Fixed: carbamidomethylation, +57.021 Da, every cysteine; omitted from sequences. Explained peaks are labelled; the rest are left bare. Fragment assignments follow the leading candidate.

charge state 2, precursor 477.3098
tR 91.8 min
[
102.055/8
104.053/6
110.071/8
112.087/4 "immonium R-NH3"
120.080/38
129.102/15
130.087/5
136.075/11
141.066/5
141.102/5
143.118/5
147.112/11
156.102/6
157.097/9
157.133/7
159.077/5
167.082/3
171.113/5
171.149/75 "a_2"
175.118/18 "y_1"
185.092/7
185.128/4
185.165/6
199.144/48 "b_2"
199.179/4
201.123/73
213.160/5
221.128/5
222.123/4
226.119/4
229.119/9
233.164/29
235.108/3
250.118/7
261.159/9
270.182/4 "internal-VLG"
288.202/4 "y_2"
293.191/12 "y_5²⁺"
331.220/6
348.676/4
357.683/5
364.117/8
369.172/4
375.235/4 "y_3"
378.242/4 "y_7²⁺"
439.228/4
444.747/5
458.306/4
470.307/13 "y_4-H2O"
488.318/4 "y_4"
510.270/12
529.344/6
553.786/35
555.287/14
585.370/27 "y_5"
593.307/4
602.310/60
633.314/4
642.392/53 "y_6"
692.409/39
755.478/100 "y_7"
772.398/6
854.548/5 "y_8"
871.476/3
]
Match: VVLGPLSLR
Probability: 0.99
Other possibilities: n/a
Modified residues: none
Monoisotopic mass: 952.6070 Da
Explained intensity: 41%
Backbone bonds with an ion: 8 of 8
Order not shown by the fragments: none

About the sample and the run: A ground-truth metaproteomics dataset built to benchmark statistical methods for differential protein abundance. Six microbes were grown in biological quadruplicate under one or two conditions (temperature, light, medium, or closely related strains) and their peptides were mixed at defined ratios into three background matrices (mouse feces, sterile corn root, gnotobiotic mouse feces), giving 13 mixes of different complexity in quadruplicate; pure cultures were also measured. The protease here was trypsin. Recorded with HCD fragmentation (instrument: Orbitrap Exploris 480).